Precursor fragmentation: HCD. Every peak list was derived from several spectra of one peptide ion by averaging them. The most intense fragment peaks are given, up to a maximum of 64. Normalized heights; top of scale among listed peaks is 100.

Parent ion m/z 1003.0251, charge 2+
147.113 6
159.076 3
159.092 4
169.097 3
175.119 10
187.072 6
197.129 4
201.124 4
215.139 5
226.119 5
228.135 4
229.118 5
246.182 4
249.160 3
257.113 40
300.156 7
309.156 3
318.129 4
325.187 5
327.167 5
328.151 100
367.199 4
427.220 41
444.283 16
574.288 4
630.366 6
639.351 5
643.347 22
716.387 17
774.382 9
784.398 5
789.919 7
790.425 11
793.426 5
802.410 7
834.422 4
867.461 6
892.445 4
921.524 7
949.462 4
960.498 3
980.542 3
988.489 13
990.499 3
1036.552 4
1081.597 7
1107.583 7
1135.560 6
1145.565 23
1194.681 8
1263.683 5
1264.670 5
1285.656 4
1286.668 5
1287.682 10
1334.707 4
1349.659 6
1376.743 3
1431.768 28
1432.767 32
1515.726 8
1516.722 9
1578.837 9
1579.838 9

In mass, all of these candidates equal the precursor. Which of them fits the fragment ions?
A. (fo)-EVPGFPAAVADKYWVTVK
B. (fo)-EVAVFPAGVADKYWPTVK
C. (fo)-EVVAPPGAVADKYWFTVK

Answer: B

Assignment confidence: firm, 99%
Annotated peaks:
* 147.113 = y1
* 159.076 = internal AD-CO
* 159.092 = imm W
* 169.097 = internal PA
* 187.072 = internal AD
* 201.124 = internal TV
* 226.119 = internal PAG
* 228.135 = internal AGV
* 229.118 = a2
* 246.182 = y2
* 257.113 = b2
* 300.156 = a3
* 325.187 = internal PAGV
* 328.151 = b3
* 427.220 = b4
* 444.283 = y4
* 574.288 = b5
* 630.366 = y5
* 716.387 = y13²⁺
* 789.919 = y14²⁺
* 790.425 = y14²⁺ 13C
* 793.426 = y6
* 921.524 = y7
* 1036.552 = y8
* 1107.583 = y9
* 1263.683 = y11
* 1264.670 = y11 13C
* 1334.707 = y12
* 1431.768 = y13
* 1432.767 = y13 13C
* 1578.837 = y14
* 1579.838 = y14 13C